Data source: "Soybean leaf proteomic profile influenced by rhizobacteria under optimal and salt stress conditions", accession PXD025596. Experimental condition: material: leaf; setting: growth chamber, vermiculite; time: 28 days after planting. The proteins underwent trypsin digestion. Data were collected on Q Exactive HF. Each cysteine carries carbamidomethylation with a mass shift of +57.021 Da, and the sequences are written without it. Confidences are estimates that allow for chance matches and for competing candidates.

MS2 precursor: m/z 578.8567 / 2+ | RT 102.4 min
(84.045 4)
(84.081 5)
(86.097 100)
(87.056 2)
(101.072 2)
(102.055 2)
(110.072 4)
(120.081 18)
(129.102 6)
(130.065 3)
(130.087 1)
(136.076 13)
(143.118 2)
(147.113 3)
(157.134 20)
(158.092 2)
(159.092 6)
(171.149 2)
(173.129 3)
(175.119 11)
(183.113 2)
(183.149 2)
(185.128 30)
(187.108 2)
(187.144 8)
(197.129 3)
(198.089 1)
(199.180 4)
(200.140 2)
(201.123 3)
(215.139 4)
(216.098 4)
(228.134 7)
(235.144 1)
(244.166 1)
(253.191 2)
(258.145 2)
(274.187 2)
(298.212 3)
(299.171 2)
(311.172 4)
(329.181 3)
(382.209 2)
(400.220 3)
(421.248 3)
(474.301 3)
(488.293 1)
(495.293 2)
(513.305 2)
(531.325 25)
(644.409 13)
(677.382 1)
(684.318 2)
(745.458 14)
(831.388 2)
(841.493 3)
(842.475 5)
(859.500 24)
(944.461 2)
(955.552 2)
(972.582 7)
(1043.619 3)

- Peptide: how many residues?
  Residues: 11.

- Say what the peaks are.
  175.119: y1 +R
274.187: y2 +V
474.301: y4 +SL
531.325: y5 +G
644.409: y6 +I
745.458: y7 +T
859.500: y8 +N
972.582: y9 +I
1043.619: y10 +A
185.128: b2 +LA
298.212: b3 +I
513.305: b5 +NT
158.092: y1-NH3
841.493: y8-H2O
842.475: y8-NH3
421.248: y8-H2O++
955.552: y9-NH3
495.293: b5-H2O
157.134: a2
173.129: internal SL-CO
183.113: internal SL-H2O
187.144: internal TI-CO
197.129: internal TI-H2O
198.089: internal NT-H2O
200.140: internal IN-CO
201.123: internal SL
215.139: internal TI
216.098: internal NT
228.134: internal IN
258.145: internal IGS
299.171: internal AIN
311.172: internal INT-H2O
329.181: internal INT
400.220: internal AINT
86.097: imm(L/I)
87.056: imm(N)

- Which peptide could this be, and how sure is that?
  LAINTIGSLVR
Confidence: 99%
Alternative assignments: none close

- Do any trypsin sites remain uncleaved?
  The peptide contains none.

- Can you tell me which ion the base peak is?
  You are looking at imm(L/I) at m/z 86.097, which corresponds to the immonium ion of leucine or isoleucine.